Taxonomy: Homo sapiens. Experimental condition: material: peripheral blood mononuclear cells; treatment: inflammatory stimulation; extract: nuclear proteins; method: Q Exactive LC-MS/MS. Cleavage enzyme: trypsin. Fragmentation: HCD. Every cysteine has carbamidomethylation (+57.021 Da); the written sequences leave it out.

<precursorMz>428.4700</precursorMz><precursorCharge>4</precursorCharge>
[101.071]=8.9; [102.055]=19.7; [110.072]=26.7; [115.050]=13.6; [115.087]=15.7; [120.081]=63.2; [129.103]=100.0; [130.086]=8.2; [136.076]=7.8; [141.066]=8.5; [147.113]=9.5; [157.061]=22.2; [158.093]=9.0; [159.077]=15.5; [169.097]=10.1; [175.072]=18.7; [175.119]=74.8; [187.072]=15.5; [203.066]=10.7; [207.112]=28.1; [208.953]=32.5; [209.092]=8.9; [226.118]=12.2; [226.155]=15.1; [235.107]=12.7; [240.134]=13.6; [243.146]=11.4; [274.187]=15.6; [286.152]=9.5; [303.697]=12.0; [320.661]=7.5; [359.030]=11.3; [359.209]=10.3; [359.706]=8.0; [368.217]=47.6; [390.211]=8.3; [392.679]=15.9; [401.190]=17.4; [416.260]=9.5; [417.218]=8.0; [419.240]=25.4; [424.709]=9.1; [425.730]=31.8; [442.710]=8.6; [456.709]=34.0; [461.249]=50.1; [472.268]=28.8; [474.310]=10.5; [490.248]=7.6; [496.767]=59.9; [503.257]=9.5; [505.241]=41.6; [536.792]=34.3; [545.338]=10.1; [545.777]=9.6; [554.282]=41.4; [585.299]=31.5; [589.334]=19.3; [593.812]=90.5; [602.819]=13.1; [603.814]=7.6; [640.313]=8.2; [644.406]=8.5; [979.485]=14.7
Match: NKFDVDAADEKFRR
Chance of being right: 0.99
Could also be: none
Modifications: none; Molecular formula: C74H115N23O24; Theoretical neutral mass: 1709.8485 Da; Mass error: +1.4 ppm; Protein match: 5'-3' exoribonuclease 2 (XRN2, Q9H0D6); Taxon: Homo sapiens; Precursor neutral mass: 1709.851 Da
Assignments: 175.119 y1 | 303.697 y4++ | 368.217 y5++ | 425.730 y6++ | 461.249 y7++ | 496.767 y8++ | 554.282 y9++ | 603.814 y10++ | 490.248 y12+++ | 243.146 b2 | 390.211 b3 | 505.241 b4 | 158.093 y1-NH3 | 359.209 y5-H2O++ | 359.706 y5-NH3++ | 417.218 y6-NH3++ | 226.118 b2-NH3 | 102.055 imm(E) | 120.081 imm(F)